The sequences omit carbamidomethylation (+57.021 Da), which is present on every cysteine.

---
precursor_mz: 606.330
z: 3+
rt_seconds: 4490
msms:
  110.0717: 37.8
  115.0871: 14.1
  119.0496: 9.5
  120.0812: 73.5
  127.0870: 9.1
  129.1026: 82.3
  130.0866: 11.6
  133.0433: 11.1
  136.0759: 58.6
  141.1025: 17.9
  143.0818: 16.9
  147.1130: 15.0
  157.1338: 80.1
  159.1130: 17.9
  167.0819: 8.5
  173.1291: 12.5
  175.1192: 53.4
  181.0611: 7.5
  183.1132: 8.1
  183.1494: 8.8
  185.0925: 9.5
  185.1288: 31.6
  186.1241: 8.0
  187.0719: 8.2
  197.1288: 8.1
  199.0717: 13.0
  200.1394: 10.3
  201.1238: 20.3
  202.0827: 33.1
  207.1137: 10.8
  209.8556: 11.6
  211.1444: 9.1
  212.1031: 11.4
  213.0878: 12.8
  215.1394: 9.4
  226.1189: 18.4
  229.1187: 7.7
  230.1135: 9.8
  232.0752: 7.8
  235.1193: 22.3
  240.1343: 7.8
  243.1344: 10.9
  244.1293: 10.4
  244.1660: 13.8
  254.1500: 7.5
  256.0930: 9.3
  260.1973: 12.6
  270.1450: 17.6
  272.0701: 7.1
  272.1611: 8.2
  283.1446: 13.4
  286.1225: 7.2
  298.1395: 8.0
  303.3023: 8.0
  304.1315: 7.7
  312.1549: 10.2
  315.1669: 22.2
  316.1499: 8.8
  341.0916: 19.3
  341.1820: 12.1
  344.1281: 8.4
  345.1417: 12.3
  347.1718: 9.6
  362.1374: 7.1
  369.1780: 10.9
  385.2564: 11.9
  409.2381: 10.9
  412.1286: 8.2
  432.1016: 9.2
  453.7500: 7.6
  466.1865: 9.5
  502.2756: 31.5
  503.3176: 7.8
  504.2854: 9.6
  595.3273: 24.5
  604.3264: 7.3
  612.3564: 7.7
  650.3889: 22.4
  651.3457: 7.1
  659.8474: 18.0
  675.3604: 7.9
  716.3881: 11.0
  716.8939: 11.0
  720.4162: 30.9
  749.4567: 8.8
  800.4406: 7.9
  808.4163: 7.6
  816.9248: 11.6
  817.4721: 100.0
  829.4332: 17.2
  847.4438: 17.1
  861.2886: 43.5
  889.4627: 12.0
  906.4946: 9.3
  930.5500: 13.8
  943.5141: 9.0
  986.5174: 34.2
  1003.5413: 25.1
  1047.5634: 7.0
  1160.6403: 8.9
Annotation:
- 136.08: Y immonium
- 157.13: a2
- 175.12: y1
- 185.13: b2
- 212.10: internal PGG
- 244.17: a3
- 254.15: b3-H2O
- 272.16: b3
- 298.14: internal ESV-H2O
- 315.17: internal LSN
- 316.15: internal ESV
- 341.18: internal SVPG
- 369.18: b4-NH3
- 453.75: y8++
- 502.28: y9++
- 595.33: y11++
- 612.36: y5-NH3
- 659.85: y12++
- 716.39: y13++
- 716.89: y13++ iso1
- 808.42: y15-NH3++
- 816.92: y15++
- 889.46: y8-NH3
- 906.49: y8
- 986.52: y9-NH3
- 1003.54: y9
Best candidate: ALSNLESVPGGYNALRR
Probability: 99%
Mods: none | Elemental formula: C78H129N25O25 | Calculated monoisotopic mass: 1815.9591 Da | Cleavages seen: 8 of 16 | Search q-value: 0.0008 | Protein match: Ubiquilin-4 (Ubqln4, Q99NB8) | Position in protein: 263-279 | Organism: Mus musculus | Neutral mass: 1815.968 Da | Residues the ladder does not order: A1-L2, S7-V8, G10-R16

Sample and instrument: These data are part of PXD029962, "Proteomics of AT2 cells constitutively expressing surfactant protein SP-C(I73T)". Origin (species): Mus musculus. Sample conditions: strain: C57BL/6J; material: isolated lung alveolar type 2 cells; genotype: Sftpc I73T knock-in with Emc3 deletion in AT2 cells (I73T/CreERT;Emc3 flox/flox). The sample was digested using trypsin. Fragmentation by HCD; spectra measured on Q Exactive HF.